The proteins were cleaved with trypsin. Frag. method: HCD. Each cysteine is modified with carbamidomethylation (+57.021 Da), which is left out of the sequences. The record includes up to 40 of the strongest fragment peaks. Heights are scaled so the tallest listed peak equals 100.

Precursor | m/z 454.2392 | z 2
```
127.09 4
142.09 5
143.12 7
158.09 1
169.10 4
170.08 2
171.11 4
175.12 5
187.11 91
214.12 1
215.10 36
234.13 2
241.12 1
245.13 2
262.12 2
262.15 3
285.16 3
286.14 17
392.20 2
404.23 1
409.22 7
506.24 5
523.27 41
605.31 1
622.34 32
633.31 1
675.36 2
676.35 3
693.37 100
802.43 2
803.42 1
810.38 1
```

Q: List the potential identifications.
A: DVAVNFSR, probability 0.99

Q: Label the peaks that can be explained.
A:
143.12 → internal-VA-CO
158.09 → y1-NH3+
171.11 → internal-VA
175.12 → y1+
187.11 → a2+
214.12 → internal-VN
215.10 → b2+
234.13 → internal-NF-CO
245.13 → y2-NH3+
262.12 → internal-NF
262.15 → y2+
285.16 → internal-AVN
286.14 → b3+
392.20 → y3-NH3+
409.22 → y3+
506.24 → y4-NH3+
523.27 → y4+
605.31 → y5-NH3+
622.34 → y5+
675.36 → y6-H2O+
676.35 → y6-NH3+
693.37 → y6+

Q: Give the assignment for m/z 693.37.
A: Peak m/z 693.37 -> y6+: the last 6 residues (AVNFSR), charge 1+.